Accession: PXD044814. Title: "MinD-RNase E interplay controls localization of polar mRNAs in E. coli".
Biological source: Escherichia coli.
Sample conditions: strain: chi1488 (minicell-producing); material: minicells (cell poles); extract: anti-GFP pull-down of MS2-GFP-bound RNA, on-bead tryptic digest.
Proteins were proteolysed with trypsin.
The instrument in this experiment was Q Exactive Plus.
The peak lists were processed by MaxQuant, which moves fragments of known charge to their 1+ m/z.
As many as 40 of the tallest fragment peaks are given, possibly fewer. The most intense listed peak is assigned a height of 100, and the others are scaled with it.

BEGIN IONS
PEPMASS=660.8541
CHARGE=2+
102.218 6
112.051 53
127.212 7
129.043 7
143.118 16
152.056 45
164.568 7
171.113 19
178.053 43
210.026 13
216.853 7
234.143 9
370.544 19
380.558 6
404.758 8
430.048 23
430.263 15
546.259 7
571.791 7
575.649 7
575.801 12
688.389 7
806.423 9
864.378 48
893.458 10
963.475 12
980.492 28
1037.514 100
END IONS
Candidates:
#1 GLLGSSSSTTPVSK, secure
Modifications: none
Molecular formula: C55H97N15O22
Monoisotopic mass: 1319.6933 Da
Precursor error: +0.3 ppm
Explained intensity: 42%
Bond coverage: 7 of 13
Organism: Escherichia coli
Observed mass: 1319.694 Da
Cleavage: one end was not made by the enzyme
Order not fixed by the main ion series: G1-L2, S7-T10, P11-V12, S13-K14
Interpreted peaks:
y11: 1037.514
y10: 980.492
b2: 171.113
a2: 143.118
y4: 430.263
y12++: 575.801
y10-NH3: 963.475
y9: 893.458
y2: 234.143
y8: 806.423